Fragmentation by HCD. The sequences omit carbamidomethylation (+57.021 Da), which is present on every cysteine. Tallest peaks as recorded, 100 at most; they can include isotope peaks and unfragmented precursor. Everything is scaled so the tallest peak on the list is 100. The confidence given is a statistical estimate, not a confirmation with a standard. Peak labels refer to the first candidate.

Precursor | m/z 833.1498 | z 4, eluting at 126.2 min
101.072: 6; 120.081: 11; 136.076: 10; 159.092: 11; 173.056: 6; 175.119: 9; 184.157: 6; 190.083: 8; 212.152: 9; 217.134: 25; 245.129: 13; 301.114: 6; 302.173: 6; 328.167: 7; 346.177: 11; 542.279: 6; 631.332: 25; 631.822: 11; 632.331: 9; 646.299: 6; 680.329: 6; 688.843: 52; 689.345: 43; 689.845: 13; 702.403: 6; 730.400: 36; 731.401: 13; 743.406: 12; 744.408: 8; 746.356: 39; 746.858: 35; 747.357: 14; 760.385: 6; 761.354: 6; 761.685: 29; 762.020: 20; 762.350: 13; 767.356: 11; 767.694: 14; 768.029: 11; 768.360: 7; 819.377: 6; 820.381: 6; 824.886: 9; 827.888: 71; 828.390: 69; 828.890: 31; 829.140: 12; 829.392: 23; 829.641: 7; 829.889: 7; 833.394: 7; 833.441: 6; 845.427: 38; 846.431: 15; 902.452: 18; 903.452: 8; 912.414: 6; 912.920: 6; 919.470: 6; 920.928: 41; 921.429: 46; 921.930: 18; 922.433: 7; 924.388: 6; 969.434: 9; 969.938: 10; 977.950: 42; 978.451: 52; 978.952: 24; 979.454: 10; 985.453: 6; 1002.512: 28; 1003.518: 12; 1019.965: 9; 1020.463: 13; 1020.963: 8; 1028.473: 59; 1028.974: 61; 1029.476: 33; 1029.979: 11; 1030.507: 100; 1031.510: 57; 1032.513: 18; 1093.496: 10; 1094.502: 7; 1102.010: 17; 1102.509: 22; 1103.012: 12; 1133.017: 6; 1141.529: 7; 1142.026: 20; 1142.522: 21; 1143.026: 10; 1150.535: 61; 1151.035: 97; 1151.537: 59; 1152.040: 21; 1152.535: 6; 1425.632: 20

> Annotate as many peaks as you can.
y1 +R = 175.119, y12++ = 631.822, y13++ +N = 688.843, y14++ +D = 746.356, y15++ +Y = 827.888, y16++ +W = 920.928, y17++ +N = 977.950, y18++ +T = 1028.473, y19++ +F = 1102.010, y20++ +P = 1150.535, y20+++ = 767.356, b5 = 631.332, b6 +V = 730.400, b7 +D = 845.427, b8 +G = 902.452, b9 +Q = 1030.507, y5-NH3 = 542.279, y7-NH3 = 760.385, y13-NH3++ = 680.329, y15-NH3++ = 819.377, y16-NH3++ = 912.414, y17-NH3++ = 969.434, y18-NH3++ = 1019.965, y19-NH3++ = 1093.496, y20-H2O++ = 1141.529, y20-NH3++ = 1142.026, a6 = 702.403, a9 = 1002.512, DG internal = 173.056, PF-CO internal = 217.134, PF internal = 245.129, DGQ internal = 301.114, PFT-H2O internal = 328.167, PFT internal = 346.177, PFTNW internal = 646.299, imm. Q = 101.072, imm. F = 120.081, imm. Y = 136.076, imm. W = 159.092, b5 M+1 = 632.331, y13++ M+1 = 689.345, y13++ M+2 = 689.845, b6 M+1 = 731.401, y14++ M+1 = 746.858, y14++ M+2 = 747.357, y20+++ M+1 = 767.694, y20+++ M+2 = 768.029, y20+++ M+3 = 768.360, y15++ M+1 = 828.390, y15++ M+2 = 828.890, y15++ M+3 = 829.392, b7 M+1 = 846.431, b8 M+1 = 903.452, y16-NH3++ M+1 = 912.920, y16++ M+1 = 921.429, y16++ M+2 = 921.930, y16++ M+3 = 922.433, y17-NH3++ M+1 = 969.938, y17++ M+1 = 978.451, y17++ M+2 = 978.952, y17++ M+3 = 979.454, a9 M+1 = 1003.518, y18-NH3++ M+1 = 1020.463, y18-NH3++ M+2 = 1020.963, y18++ M+1 = 1028.974, y18++ M+2 = 1029.476, y18++ M+3 = 1029.979, b9 M+1 = 1031.510, b9 M+2 = 1032.513, y19++ M+1 = 1102.509, y19++ M+2 = 1103.012, y20-NH3++ M+1 = 1142.522, y20-NH3++ M+2 = 1143.026, y20++ M+1 = 1151.035, y20++ M+2 = 1151.537, y20++ M+3 = 1152.040

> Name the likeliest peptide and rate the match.
NFRNVVDGQPFTNWYDNGSNQVAFGRGNR
ID confidence: 0.99

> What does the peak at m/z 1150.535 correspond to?
m/z 1150.535 is due to y20++, that is, the last 20 residues (PFTNWYDNGSNQVAFGRGNR), charge 2+.

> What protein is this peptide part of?
Alpha-amylase 1A (AMY1A, P0DUB6), residues 411 to 439; the same sequence is also encoded elsewhere (other genes: 3).

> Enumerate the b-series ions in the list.
b5, b6, b7, b8 and b9.

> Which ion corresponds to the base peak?
m/z 1030.507 is due to b9, that is, the first 9 residues (NFRNVVDGQ), charge 1+.